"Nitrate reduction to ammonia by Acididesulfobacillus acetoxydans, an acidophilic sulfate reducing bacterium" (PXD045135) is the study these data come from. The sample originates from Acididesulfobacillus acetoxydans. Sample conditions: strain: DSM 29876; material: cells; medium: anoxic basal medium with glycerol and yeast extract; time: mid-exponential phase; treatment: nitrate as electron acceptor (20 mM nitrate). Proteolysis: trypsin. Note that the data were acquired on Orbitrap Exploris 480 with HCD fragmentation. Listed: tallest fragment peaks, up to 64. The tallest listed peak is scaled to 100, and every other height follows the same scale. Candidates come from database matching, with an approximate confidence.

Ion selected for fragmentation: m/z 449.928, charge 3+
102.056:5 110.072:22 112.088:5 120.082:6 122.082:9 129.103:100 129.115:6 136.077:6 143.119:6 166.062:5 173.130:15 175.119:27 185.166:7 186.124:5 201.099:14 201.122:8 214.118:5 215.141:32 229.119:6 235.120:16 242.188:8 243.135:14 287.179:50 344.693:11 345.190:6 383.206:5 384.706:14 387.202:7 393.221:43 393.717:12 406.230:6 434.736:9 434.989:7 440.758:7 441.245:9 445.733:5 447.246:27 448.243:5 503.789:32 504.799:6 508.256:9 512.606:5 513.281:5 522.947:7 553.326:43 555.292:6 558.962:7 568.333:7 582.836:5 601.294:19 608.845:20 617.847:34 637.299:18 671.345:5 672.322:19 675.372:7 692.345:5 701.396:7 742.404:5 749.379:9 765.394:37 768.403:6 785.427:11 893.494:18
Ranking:
1. LEVLKKEDFAR, 0.99
Modifications: none; Calculated monoisotopic mass: 1346.7558 Da; Explained intensity: 42%; Backbone bonds with an ion: 9 of 10; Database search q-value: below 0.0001; Order not shown by the fragments: F9-A10
Peaks accounted for: 175.119 (y1), 393.221 (y3), 508.256 (y4), 637.299 (y5), 765.394 (y6), 383.206 (y6++), 893.494 (y7), 447.246 (y7++), 503.789 (y8++), 553.326 (y9++), 617.847 (y10++), 243.135 (b2), 608.845 (y10-H2O++), 215.141 (a2), 102.056 (immonium E), 112.088 (immonium R-NH3), 120.082 (immonium F), 129.115 (immonium R)